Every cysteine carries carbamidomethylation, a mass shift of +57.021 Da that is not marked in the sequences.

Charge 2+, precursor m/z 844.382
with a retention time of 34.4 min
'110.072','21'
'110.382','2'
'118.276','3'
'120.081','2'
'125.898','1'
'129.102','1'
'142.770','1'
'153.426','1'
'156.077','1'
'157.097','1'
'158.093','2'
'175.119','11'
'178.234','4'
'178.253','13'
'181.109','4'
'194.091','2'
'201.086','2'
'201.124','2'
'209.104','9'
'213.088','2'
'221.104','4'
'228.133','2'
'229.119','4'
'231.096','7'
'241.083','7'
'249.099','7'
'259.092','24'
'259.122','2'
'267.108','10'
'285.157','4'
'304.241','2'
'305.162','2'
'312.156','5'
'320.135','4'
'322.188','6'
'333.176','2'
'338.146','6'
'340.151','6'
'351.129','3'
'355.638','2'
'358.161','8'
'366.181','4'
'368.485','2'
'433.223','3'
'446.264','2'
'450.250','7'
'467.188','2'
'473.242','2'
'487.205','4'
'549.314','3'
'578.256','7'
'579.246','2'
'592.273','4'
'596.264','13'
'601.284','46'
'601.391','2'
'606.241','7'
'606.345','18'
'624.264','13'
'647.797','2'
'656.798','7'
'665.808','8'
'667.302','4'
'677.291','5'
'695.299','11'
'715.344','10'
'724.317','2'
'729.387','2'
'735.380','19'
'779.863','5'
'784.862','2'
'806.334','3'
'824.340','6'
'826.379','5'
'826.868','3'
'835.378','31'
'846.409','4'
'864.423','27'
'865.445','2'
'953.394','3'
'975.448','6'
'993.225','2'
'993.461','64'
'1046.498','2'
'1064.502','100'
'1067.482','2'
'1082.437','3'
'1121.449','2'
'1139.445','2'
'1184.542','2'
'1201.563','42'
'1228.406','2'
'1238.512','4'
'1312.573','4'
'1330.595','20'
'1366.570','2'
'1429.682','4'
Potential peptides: {"EEVEHAEEEGVQFR": 0.99}
Monoisotopic mass: 1686.7485 Da | Bonds covered: 13 of 13 | Observed mass: 1686.749 Da
Identified fragments:
y(9): 1064.502
y(8): 993.461
y(10)++: 601.284
y(10): 1201.563
parent-H2O++: 835.378
y(7): 864.423
b(2): 259.092
imm. H: 110.072
y(11): 1330.595
y(6): 735.380
y(5): 606.345
a(5): 596.264
b(5): 624.264
b(6): 695.299
y(1): 175.119
y(12)++: 715.344
int EH: 267.108
int HA: 209.104
b(3): 358.161
y(11)++: 665.808
y(3): 450.250
a(2): 231.096
y(11)-H2O++: 656.798
int EH-H2O: 249.099
b(2)-H2O: 241.083
y(8)-H2O: 975.448
y(2): 322.188
b(7): 824.340
int EHA: 338.146
b(3)-H2O: 340.151
y(13)++: 779.863
b(6)-H2O: 677.291
int EV: 229.119
y(12): 1429.682
y(7)-H2O: 846.409
b(11): 1238.512
int HA-CO: 181.109
b(4): 487.205
int VEH: 366.181
a(6): 667.302
int GVQ: 285.157
int EHA-H2O: 320.135
y(10)-H2O++: 592.273
y(3)-NH3: 433.223
b(8): 953.394
y(4): 549.314
b(9): 1082.437
b(7)-H2O: 806.334
y(10)-NH3: 1184.542
b(10): 1139.445
y(2)-NH3: 305.162
y(9)-H2O: 1046.498
b(12): 1366.570
int EV-CO: 201.124
b(10)-H2O: 1121.449
int VQ: 228.133
int EHAE: 467.188
int AE: 201.086
imm. F: 120.081
y(1)-NH3: 158.093
int GV: 157.097
int GV-CO: 129.102

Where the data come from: The biological material was derived from Moorella thermoacetica ATCC 39073. Conditions of this sample: strain: ATCC 39073. The proteins underwent trypsin digestion. Fragment spectra were generated by HCD and measured on Orbitrap Fusion Lumos.